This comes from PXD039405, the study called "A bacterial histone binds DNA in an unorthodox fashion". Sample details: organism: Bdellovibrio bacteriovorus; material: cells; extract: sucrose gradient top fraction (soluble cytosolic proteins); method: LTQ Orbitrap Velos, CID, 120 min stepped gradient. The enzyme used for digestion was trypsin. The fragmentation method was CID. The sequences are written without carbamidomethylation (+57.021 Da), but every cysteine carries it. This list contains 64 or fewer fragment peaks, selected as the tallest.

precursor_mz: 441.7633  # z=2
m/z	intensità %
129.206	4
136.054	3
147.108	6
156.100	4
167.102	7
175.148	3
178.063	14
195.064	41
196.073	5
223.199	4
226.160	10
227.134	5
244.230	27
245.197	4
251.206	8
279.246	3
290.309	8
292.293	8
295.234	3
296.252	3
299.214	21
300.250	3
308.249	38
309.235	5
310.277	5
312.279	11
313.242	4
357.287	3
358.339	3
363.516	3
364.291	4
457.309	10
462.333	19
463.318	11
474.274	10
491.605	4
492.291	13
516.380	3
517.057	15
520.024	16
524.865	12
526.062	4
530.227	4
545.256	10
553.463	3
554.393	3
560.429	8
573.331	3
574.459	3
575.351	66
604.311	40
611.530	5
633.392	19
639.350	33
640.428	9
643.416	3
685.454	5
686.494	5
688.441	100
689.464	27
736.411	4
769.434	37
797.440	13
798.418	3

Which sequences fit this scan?
GHLLAFPK, 99%

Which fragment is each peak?
* 688.441 = y6
* 575.351 = y5
* 639.350 = b6
* 492.291 = b5
* 474.274 = b5-H2O
* 147.108 = y1
* 227.134 = y2-NH3
* 736.411 = b7

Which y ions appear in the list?
y1, y5 and y6.